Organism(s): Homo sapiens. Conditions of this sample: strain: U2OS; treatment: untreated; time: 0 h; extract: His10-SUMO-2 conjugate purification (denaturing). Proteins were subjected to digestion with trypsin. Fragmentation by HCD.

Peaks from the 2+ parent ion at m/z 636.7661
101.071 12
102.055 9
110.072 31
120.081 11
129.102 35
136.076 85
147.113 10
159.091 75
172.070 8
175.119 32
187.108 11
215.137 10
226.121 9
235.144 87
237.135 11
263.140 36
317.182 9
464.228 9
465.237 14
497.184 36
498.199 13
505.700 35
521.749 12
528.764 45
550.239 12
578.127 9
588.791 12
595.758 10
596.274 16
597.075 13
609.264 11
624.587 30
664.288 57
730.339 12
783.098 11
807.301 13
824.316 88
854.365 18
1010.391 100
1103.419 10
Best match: VYWC(cam)NQC(cam)SR
Reliability: 0.99
Monoisotopic mass: 1271.5176 Da
Protein's organism: Homo sapiens
Neutral mass: 1271.518 Da
Identified fragments: 175.119 y1; 550.239 y4; 664.288 y5; 824.316 y6; 1010.391 y7; 505.700 y7++; 263.140 b2; 497.184 y7-NH3++; 235.144 a2; 101.071 immonium Q; 136.076 immonium Y; 159.091 immonium W